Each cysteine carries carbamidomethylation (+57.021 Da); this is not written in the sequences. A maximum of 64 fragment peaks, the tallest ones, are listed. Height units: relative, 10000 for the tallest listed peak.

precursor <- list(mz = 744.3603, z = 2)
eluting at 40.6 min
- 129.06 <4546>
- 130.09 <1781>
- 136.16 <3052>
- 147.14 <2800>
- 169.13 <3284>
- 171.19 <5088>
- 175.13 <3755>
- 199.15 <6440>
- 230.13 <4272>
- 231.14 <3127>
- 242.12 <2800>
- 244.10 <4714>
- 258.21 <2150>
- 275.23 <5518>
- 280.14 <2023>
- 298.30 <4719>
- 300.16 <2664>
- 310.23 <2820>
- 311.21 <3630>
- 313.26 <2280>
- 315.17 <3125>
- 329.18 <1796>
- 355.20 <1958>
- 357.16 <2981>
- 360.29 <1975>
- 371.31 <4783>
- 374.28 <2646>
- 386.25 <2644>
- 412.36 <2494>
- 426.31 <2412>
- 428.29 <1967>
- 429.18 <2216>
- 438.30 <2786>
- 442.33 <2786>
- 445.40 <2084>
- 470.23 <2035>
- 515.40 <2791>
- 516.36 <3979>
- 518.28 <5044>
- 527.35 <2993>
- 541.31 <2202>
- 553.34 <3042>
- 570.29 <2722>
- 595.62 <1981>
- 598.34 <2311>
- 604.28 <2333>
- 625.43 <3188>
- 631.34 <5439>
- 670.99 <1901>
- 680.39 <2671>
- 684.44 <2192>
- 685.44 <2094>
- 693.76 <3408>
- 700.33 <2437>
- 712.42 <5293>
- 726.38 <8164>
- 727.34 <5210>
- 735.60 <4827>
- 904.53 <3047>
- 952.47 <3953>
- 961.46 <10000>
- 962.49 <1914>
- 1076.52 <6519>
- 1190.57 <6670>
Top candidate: TPVNN(deam)GGTDLSAGQR
Estimated confidence: high, 98%
PTMs: deamidation on N5
Theoretical neutral mass: 1486.7012 Da
Order not shown by the fragments: G7-D9, S11-A12, G13-Q14
Annotated peaks:
y10 961.46
y12 1190.57
y11 1076.52
b2 199.15
y6 631.34
a2 171.19
y5 518.28
precursor-H2O++ 735.60
b3 298.30
b10-H2O 952.47
y1 175.13
y14++ 693.76
y9 904.53
b5 527.35
b4 412.36
b3-H2O 280.14
y3 360.29
y10 isotope 962.49

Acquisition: This one is from Salmonella phage SPN3US. Conditions of this sample: material: cells; medium: M9CA medium with glucose. Digestion of the proteins employed trypsin. Mass spectrometer used: Orbitrap Fusion Lumos. The fragment scans are low resolution (about ±0.5 m/z).